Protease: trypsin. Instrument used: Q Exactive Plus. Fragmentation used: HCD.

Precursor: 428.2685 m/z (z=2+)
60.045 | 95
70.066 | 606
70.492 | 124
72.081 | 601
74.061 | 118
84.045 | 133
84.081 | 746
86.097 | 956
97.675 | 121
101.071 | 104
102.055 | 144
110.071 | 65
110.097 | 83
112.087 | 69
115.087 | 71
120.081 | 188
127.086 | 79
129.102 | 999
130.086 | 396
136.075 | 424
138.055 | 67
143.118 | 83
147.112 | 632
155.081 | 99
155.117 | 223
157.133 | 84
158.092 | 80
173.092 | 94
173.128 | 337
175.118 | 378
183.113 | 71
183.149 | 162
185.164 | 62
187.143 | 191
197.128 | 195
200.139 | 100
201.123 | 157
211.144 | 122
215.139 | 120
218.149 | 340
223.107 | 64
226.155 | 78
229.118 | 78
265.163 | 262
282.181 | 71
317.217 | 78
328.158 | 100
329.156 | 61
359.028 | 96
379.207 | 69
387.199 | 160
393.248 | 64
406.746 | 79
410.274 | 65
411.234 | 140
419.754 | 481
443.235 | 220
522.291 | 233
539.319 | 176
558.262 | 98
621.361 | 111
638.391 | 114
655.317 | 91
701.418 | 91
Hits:
* [Delta:H(2)C(2)]-KGVVEVAK: highly likely
Mods: an acetaldehyde adduct on the N-terminus; Calculated monoisotopic mass: 854.5226 Da; Mass error: -0.1 ppm; Intensity explained: 47%; Bond coverage: 5 of 7; Measured neutral mass: 854.522 Da
Peak assignments:
60.045 | 95 <?>
70.066 | 606 <?>
70.492 | 124 <?>
72.081 | 601 <imm(V)>
74.061 | 118 <?>
84.045 | 133 <imm(E-H2O)>
84.081 | 746 <imm(K-NH3)>
86.097 | 956 <?>
97.675 | 121 <?>
101.071 | 104 <?>
102.055 | 144 <imm(E)>
110.071 | 65 <?>
110.097 | 83 <?>
112.087 | 69 <?>
115.087 | 71 <?>
120.081 | 188 <?>
127.086 | 79 <?>
129.102 | 999 <y1-H2O>
130.086 | 396 <y1-NH3>
136.075 | 424 <?>
138.055 | 67 <?>
143.118 | 83 <?>
147.112 | 632 <y1>
155.081 | 99 <?>
155.117 | 223 <b1>
157.133 | 84 <?>
158.092 | 80 <?>
173.092 | 94 <?>
173.128 | 337 <?>
175.118 | 378 <?>
183.113 | 71 <?>
183.149 | 162 <?>
185.164 | 62 <?>
187.143 | 191 <?>
197.128 | 195 <b4-NH3++>
200.139 | 100 <y2-H2O>
201.123 | 157 <y2-NH3>
211.144 | 122 <?>
215.139 | 120 <?>
218.149 | 340 <y2>
223.107 | 64 <?>
226.155 | 78 <?>
229.118 | 78 <?>
265.163 | 262 <?>
282.181 | 71 <?>
317.217 | 78 <y3>
328.158 | 100 <?>
329.156 | 61 <?>
359.028 | 96 <?>
379.207 | 69 <?>
387.199 | 160 <?>
393.248 | 64 <b4-NH3>
406.746 | 79 <?>
410.274 | 65 <b4>
411.234 | 140 <?>
419.754 | 481 <precursor-NH3++>
443.235 | 220 <?>
522.291 | 233 <b5-NH3>
539.319 | 176 <b5>
558.262 | 98 <?>
621.361 | 111 <b6-NH3>
638.391 | 114 <b6>
655.317 | 91 <?>
701.418 | 91 <y7>